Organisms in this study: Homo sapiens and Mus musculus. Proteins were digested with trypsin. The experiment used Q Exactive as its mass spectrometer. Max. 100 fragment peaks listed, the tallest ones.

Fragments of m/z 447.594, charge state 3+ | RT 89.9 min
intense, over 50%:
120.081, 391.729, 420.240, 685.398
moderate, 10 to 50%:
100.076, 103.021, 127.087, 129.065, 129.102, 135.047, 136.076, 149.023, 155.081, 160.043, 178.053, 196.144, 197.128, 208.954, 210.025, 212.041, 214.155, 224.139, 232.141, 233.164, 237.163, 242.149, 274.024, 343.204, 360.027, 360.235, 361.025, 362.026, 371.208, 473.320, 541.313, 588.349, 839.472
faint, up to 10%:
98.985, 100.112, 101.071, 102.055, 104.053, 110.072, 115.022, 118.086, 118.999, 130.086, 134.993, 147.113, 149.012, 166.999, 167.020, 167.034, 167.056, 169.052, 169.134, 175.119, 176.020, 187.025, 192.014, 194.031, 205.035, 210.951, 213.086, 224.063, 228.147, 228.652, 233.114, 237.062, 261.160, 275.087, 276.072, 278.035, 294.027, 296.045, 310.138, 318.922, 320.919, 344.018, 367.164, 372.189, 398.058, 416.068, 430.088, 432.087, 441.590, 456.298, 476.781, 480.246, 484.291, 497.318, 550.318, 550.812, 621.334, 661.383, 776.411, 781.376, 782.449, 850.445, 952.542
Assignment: QIFIGPPDIKGR, 0.99
PTMs: none; Monoisotopic mass: 1339.7612 Da; Cleavages seen: 10 of 11; Measured neutral mass: 1339.760 Da
Peak annotations:
- 175.119: y1
- 232.141: y2
- 360.235: y3
- 473.320: y4
- 237.163: y4(2+)
- 588.349: y5
- 685.398: y6
- 343.204: y6(2+)
- 782.449: y7
- 391.729: y7(2+)
- 839.472: y8
- 420.240: y8(2+)
- 476.781: y9(2+)
- 550.318: y10(2+)
- 242.149: b2
- 456.298: y4-NH3
- 228.652: y4-NH3(2+)
- 224.139: b2-H2O
- 371.208: b3-H2O
- 372.189: b3-NH3
- 484.291: b4-H2O
- 541.313: b5-H2O
- 850.445: b8-H2O
- 101.071: a1
- 214.155: a2
- 441.590: parent-H2O(3+)
- 127.087: int GP-CO
- 155.081: int GP
- 213.086: int PD
- 233.164: int IF-CO
- 261.160: int IF
- 310.138: int PPD
- 367.164: int GPPD
- 120.081: F immonium